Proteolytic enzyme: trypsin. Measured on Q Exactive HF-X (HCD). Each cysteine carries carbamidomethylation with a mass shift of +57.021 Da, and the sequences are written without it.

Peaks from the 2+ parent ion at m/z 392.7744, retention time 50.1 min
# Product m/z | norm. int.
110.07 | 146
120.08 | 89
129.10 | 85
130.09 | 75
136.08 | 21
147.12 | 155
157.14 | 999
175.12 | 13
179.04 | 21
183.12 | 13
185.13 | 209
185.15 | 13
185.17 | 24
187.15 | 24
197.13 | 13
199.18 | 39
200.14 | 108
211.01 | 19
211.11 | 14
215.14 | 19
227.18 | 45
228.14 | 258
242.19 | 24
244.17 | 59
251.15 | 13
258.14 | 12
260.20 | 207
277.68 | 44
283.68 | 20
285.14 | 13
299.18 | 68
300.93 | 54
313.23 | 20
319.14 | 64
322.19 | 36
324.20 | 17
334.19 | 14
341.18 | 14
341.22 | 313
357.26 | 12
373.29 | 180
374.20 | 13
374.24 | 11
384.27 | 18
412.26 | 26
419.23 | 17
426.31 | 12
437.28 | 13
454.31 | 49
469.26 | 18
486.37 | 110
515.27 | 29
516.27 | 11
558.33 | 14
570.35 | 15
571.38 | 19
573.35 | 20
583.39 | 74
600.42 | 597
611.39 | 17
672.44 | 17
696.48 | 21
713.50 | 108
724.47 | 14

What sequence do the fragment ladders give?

From precursor m/z 392.7744 and charge 2+, the neutral mass comes to 783.534 Da.

y series read C-terminus first; origin at water plus a proton (19.018):
y1 147.12: +128.10 = K
y2 260.20: +113.08 = L/I
y3 373.29: +113.09 = L/I
y4 486.37: +113.08 = L/I
y5 600.42: +114.05 = N
y6 713.50: +113.08 = L/I
Gap from the last y ion to MH+: 71.04 = A

b series, reading in from the N-terminus, initial value a proton (1.007):
b2 185.13: +184.12 = a gap that could be A + L/I
b3 299.18: +114.05 = N
b4 412.26: +113.08 = L/I
Between the last b ion and the whole peptide (MH+ - H2O): 354.27 = a stretch that the mass alone does not identify

Peptide matched to the spectrum: ALNILLK, computed mass 783.522 Da. The ladders do not distinguish L from I.

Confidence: 0.99
Labelled peaks:
129.10 → y1-H2O
130.09 → y1-NH3
147.12 → y1
157.14 → a2
185.13 → b2
199.18 → IL-CO internal
200.14 → LN-CO internal
227.18 → IL internal
228.14 → LN internal
242.19 → y2-H2O
260.20 → y2
299.18 → b3
341.22 → LNI internal
373.29 → y3
384.27 → a4
412.26 → b4
454.31 → LNIL internal
486.37 → y4
583.39 → y5-NH3
600.42 → y5
696.48 → y6-NH3
713.50 → y6